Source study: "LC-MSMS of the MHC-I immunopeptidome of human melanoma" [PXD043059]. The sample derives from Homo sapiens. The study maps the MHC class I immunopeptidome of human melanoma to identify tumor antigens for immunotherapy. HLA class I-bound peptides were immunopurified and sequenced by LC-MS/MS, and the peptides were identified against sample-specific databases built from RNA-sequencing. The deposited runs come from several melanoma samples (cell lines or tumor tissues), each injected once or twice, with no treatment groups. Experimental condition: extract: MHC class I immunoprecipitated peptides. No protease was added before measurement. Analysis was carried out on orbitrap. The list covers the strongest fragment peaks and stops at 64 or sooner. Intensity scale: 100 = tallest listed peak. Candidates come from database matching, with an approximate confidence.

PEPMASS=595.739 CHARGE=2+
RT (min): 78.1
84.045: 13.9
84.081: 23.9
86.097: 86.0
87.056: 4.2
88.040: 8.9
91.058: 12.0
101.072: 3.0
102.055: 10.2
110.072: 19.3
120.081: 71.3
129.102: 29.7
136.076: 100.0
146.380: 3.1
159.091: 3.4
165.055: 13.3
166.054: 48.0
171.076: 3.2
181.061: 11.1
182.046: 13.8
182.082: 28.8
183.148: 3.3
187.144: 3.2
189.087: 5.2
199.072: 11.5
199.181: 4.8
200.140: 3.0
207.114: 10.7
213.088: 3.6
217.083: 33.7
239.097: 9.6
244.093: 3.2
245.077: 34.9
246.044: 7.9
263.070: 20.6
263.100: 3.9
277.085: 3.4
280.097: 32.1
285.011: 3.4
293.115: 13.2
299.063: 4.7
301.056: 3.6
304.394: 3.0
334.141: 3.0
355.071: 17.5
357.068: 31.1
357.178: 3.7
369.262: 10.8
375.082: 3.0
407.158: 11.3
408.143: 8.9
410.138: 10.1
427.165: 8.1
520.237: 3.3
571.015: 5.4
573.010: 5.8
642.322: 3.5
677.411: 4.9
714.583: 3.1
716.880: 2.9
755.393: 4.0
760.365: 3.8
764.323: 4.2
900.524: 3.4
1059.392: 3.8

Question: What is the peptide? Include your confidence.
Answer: DEYENLFNM(+15.99) (prob. 98%)

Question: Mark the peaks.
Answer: [(84.045, "immonium E-H2O"), (86.097, "immonium L/I"), (87.056, "immonium N"), (88.040, "a1"), (102.055, "immonium E"), (120.081, "immonium F"), (136.076, "immonium Y"), (166.054, "y1"), (217.083, "a2"), (244.093, "EN internal"), (245.077, "b2"), (263.070, "y2-NH3"), (280.097, "y2"), (293.115, "EY internal"), (357.178, "ENL internal"), (407.158, "YEN internal"), (408.143, "b3"), (410.138, "y3-NH3"), (427.165, "y3")]

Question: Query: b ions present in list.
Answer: b2 and b3.

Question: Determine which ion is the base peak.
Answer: At m/z 136.076 the ion is immonium Y, which denotes the immonium ion of tyrosine.